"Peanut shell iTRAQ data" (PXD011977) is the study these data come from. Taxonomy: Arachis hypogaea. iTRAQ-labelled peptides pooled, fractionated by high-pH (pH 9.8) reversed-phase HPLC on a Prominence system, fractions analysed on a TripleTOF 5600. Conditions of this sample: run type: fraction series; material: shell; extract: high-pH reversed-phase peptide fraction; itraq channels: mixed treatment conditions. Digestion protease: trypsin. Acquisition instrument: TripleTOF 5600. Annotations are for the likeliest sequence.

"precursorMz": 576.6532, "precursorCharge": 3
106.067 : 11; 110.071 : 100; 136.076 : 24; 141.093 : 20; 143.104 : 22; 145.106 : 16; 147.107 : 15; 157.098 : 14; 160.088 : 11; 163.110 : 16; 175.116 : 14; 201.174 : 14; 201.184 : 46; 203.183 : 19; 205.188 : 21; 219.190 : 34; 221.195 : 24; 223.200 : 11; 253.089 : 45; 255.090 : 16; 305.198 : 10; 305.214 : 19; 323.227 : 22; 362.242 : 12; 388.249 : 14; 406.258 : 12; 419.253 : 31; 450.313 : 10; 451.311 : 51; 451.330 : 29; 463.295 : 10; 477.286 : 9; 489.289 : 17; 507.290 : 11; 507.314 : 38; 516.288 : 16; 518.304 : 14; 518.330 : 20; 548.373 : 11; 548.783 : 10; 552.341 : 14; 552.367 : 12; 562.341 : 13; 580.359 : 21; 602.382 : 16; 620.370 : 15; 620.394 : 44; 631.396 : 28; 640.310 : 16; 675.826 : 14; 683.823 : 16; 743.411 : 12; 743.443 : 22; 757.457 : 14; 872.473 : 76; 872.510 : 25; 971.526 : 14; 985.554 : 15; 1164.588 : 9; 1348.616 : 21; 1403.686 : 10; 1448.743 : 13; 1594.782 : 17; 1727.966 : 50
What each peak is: 110.071 -> imm(H); 872.473 -> b5; 451.311 -> y1; 1727.966 -> prec; 620.394 -> b3; 507.314 -> b2; 136.076 -> imm(Y); 580.359 -> y2; 305.214 -> tag ion; 489.289 -> b2-H2O; 602.382 -> b3-H2O; 985.554 -> b6; 757.457 -> b4; 971.526 -> y5; 562.341 -> y2-H2O; 406.258 -> b1; 743.411 -> y3
Peptide: [iTRAQ8plex]-TTLHDLYEK[iTRAQ8plex]
Certainty: confident
PTMs: an iTRAQ 8-plex tag on the N-terminus and an iTRAQ 8-plex tag on K9; Precursor mass error: -19.5 ppm; Backbone bonds with an ion: 8 of 8; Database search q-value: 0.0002; Neutral mass: 1726.938 Da; Order not shown by the fragments: none